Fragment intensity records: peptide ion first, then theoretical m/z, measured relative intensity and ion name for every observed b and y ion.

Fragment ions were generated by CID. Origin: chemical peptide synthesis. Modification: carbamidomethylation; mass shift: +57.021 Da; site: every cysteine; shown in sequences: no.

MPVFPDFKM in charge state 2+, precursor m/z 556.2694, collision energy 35
229.101 ... 4 b2
278.153 ... 5 y2
319.154 ... 3 y5^2
328.169 ... 39 b3
392.689 ... 1 y6^2
425.222 ... 100 y3
442.223 ... 2 y7^2
475.237 ... 35 b4
481.744 ... 8 b8^2
490.749 ... 99 y8^2
540.249 ... 2 y4
572.290 ... 1 b5
637.301 ... 68 y5
687.317 ... 97 b6
784.370 ... 49 y6
834.385 ... 35 b7
883.438 ... 29 y7
962.480 ... 18 b8
980.491 ... 32 y8

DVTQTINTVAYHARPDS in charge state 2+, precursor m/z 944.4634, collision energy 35
316.150 ... 1 b3
318.130 ... 4 y3
444.209 ... 1 b4
474.231 ... 18 y4
508.251 ... 1 y9^2
545.257 ... 36 b5
545.268 ... 36 y5
615.797 ... 2 y11^2
658.341 ... 6 b6
672.333 ... 3 b12^2
672.339 ... 3 y12^2
682.327 ... 58 y6
722.863 ... 7 y13^2
772.384 ... 3 b7
785.902 ... 73 b14^2
786.892 ... 18 y14^2
834.429 ... 4 b15^2
837.416 ... 34 y15^2
845.390 ... 47 y7
873.431 ... 8 b8
886.950 ... 14 y16^2
891.942 ... 100 b16^2
916.427 ... 86 y8
972.500 ... 8 b9
1015.496 ... 25 y9
1043.537 ... 5 b10
1116.543 ... 20 y10
1206.600 ... 5 b11
1230.586 ... 52 y11
1343.659 ... 36 b12
1343.670 ... 36 y12
1414.696 ... 15 b13
1444.718 ... 11 y13
1570.797 ... 8 b14
1572.776 ... 4 y14
1673.824 ... 1 y15

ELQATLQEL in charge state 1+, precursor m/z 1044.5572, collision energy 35
371.193 ... 6 b3
389.203 ... 2 y3
442.230 ... 2 b4
502.287 ... 3 y4
543.277 ... 15 b5
603.335 ... 9 y5
656.361 ... 37 b6
674.372 ... 8 y6
784.420 ... 39 b7
802.430 ... 15 y7
913.463 ... 100 b8
915.515 ... 1 y8

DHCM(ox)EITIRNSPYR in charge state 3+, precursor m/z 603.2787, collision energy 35
175.119 ... 1 y1
207.066 ... 1 b3^2
218.121 ... 1 y3^2
253.093 ... 20 b2
338.182 ... 1 y2
345.105 ... 1 b5^2
396.709 ... 2 y6^2
413.124 ... 5 b3
435.235 ... 2 y3
452.170 ... 1 b7^2
453.251 ... 2 y7^2
503.775 ... 10 y8^2
508.712 ... 1 b8^2
522.267 ... 2 y4
560.159 ... 13 b4
560.317 ... 13 y9^2
586.763 ... 5 b9^2
624.838 ... 9 y10^2
636.310 ... 3 y5
643.784 ... 1 b10^2
687.300 ... 2 b11^2
689.202 ... 5 b5
698.356 ... 22 y11^2
735.827 ... 1 b12^2
778.371 ... 100 y12^2
792.411 ... 1 y6
802.286 ... 2 b6
817.359 ... 4 b13^2
903.333 ... 1 b7
905.495 ... 1 y7
1006.543 ... 1 y8
1016.418 ... 1 b8
1119.627 ... 1 y9
1172.519 ... 1 b9

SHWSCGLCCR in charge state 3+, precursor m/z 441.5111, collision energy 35
168.078 ... 1 y2^2
175.119 ... 5 y1
206.092 ... 1 b3^2
225.098 ... 2 b2
248.094 ... 12 y3^2
304.636 ... 7 y4^2
329.624 ... 14 b5^2
333.147 ... 9 y5^2
335.150 ... 7 y2
358.134 ... 8 b6^2
411.178 ... 7 b3
414.677 ... 83 b7^2
456.678 ... 1 y7^2
494.692 ... 4 b8^2
495.180 ... 100 y3
498.210 ... 4 b4
549.718 ... 3 y8^2
574.707 ... 1 b9^2
608.264 ... 6 y4
618.247 ... 1 y9^2
658.240 ... 4 b5
665.286 ... 12 y5
715.262 ... 10 b6
825.316 ... 1 y6
828.346 ... 4 b7
988.376 ... 1 b8

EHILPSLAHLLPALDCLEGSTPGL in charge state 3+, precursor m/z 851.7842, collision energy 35
247.142 ... 1 b4^2
267.109 ... 6 b2
286.176 ... 68 y3
339.184 ... 1 b6^2
380.193 ... 13 b3
387.224 ... 5 y4
431.245 ... 1 b8^2
474.256 ... 2 y5
493.277 ... 13 b4
499.775 ... 7 b9^2
531.277 ... 5 y6
556.317 ... 26 b10^2
590.330 ... 10 b5
612.859 ... 100 b11^2
660.320 ... 5 y7
661.385 ... 8 b12^2
677.362 ... 2 b6
696.904 ... 9 b13^2
753.446 ... 20 b14^2
773.404 ... 5 y8
790.446 ... 8 b7
810.959 ... 27 b15^2
846.935 ... 1 y16^2
861.483 ... 4 b8
882.453 ... 6 y17^2
938.995 ... 9 y18^2
982.512 ... 3 y19^2
998.542 ... 4 b9
1012.038 ... 14 b18^2
1048.462 ... 6 y10
1084.064 ... 11 b20^2
1087.580 ... 5 y21^2
1111.626 ... 12 b10
1161.546 ... 2 y11
1183.115 ... 2 b22^2
1211.625 ... 9 b23^2
1224.710 ... 20 b11
1232.583 ... 1 y12
1321.763 ... 1 b12
1329.635 ... 7 y13
1392.800 ... 1 b13
1442.720 ... 2 y14
1505.884 ... 2 b14
1620.911 ... 1 b15
1876.984 ... 1 y18

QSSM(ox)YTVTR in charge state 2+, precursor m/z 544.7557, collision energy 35
175.119 ... 13 y1
216.098 ... 9 b2
276.167 ... 89 y2
303.130 ... 2 b3
320.177 ... 1 y5^2
375.235 ... 70 y3
393.694 ... 10 y6^2
437.210 ... 25 y7^2
450.165 ... 2 b4
476.283 ... 100 y4
480.726 ... 2 y8^2
613.229 ... 3 b5
639.346 ... 70 y5
714.276 ... 2 b6
786.381 ... 8 y6
813.345 ... 4 b7
873.413 ... 26 y7
914.392 ... 4 b8
960.445 ... 5 y8

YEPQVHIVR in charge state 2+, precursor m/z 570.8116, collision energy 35
175.119 ... 1 y1
274.187 ... 1 y2
293.113 ... 5 b2
312.203 ... 1 y5^2
376.232 ... 1 y6^2
387.271 ... 2 y3
390.166 ... 1 b3
424.759 ... 100 y7^2
434.222 ... 1 b7^2
483.756 ... 1 b8^2
489.280 ... 1 y8^2
518.225 ... 1 b4
524.330 ... 6 y4
617.293 ... 2 b5
623.399 ... 4 y5
751.457 ... 2 y6
754.352 ... 1 b6
848.510 ... 22 y7
867.436 ... 1 b7
966.504 ... 1 b8
977.553 ... 1 y8

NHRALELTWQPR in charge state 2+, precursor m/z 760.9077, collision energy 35
252.109 ... 8 b2
272.172 ... 16 y2
361.191 ... 3 b6^2
400.230 ... 16 y3
408.210 ... 16 b3
465.246 ... 2 y7^2
468.257 ... 10 b8^2
479.247 ... 5 b4
557.306 ... 8 y9^2
561.296 ... 9 b9^2
586.310 ... 22 y4
592.331 ... 10 b5
625.325 ... 11 b10^2
635.357 ... 46 y10^2
673.852 ... 7 b11^2
687.357 ... 53 y5
703.886 ... 35 y11^2
721.374 ... 92 b6
800.441 ... 100 y6
834.458 ... 22 b7
929.484 ... 35 y7
935.506 ... 15 b8
1042.568 ... 35 y8
1113.605 ... 84 y9
1121.585 ... 24 b9
1249.644 ... 56 b10
1269.706 ... 2 y10
1346.696 ... 10 b11
1406.765 ... 1 y11

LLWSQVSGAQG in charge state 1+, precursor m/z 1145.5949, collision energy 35
413.255 ... 1 b3
419.188 ... 1 y5
500.287 ... 1 b4
518.257 ... 6 y6
628.345 ... 10 b5
646.315 ... 6 y7
727.414 ... 42 b6
733.348 ... 7 y8
814.446 ... 14 b7
871.467 ... 15 b8
919.427 ... 12 y9
942.504 ... 87 b9
1032.511 ... 2 y10
1070.563 ... 100 b10